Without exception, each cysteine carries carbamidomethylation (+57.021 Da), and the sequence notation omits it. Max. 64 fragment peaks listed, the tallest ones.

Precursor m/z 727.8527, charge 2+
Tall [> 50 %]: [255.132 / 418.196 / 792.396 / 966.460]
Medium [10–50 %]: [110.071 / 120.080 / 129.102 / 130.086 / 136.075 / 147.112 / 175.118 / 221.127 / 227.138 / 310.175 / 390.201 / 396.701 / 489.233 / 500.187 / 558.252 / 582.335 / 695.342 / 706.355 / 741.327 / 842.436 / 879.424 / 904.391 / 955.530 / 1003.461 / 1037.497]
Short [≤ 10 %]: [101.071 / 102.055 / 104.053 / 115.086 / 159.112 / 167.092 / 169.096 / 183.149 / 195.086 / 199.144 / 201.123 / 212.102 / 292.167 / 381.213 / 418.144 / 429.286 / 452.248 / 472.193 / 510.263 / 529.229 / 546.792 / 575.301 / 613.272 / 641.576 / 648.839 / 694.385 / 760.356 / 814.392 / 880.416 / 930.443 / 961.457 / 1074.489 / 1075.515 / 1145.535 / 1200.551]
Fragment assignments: y1 (147.11); y2 (310.18); y3 (381.21); y4 (452.25); y7 (842.44); y8 (955.53); y9++ (546.79); y10++ (575.30); y11++ (648.84); b4 (500.19); b5 (613.27); b6 (741.33); b7 (904.39); b8 (1003.46); b9 (1074.49); b10 (1145.54); y1-H2O (129.10); y1-NH3 (130.09); y2-H2O (292.17); a4 (472.19); immonium Q (101.07); immonium H (110.07); immonium F (120.08); immonium Y (136.08)
Top candidate: [Carbamyl]-DFGHIQYVAAYK 0.60; alternatively anything else 0.40

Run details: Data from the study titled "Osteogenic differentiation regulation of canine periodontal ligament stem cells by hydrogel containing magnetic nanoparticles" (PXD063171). Sample source (organism): Canis lupus lupus. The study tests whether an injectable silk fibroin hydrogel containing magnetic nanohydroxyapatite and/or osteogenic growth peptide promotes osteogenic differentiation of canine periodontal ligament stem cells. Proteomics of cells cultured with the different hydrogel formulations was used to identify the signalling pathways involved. Recorded for this sample: material: periodontal ligament stem cells. The sample was digested using trypsin. Spectrometer: Q Exactive.